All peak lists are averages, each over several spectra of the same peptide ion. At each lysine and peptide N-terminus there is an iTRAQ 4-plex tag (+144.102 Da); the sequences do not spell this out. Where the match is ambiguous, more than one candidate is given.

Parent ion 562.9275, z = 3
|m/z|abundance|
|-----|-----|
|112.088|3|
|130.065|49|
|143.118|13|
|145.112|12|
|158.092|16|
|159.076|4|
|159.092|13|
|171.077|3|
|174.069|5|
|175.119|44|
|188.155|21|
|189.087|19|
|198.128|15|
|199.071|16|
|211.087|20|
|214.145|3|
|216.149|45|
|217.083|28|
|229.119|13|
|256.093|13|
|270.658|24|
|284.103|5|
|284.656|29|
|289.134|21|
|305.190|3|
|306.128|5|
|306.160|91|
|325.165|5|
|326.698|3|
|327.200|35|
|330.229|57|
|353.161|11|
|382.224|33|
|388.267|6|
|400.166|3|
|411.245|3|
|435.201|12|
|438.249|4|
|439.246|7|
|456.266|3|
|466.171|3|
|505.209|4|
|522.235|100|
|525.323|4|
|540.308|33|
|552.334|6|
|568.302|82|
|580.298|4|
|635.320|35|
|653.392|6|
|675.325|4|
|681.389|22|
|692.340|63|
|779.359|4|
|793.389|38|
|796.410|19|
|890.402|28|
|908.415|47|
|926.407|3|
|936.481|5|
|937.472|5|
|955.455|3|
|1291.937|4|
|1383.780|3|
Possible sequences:
1. APS(ph)WIDTGLSEMR [99%]
Modified residues: phosphorylation on S3 | Bonds covered: 9 of 12 | Protein's organism: Mus musculus
Marked peaks:
mz,ion
112.09,imm. R-NH3
145.11,intact tag
158.09,y1-NH3
159.08,TG internal
159.09,imm. W
175.12,y1
189.09,DT-CO internal
199.07,DT-H2O internal
216.15,b1
217.08,DT internal
229.12,ID internal
289.13,y2-NH3
306.16,y2
382.22,b3-H3PO4
435.20,y3
505.21,y4-NH3
522.24,y4
568.30,b4-H3PO4
635.32,y5
681.39,b5-H3PO4
692.34,y6
779.36,b5
793.39,y7
796.41,b6-H3PO4
890.40,y8-H2O
908.42,y8

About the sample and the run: Sample: Mus musculus. The method of fragmentation was HCD.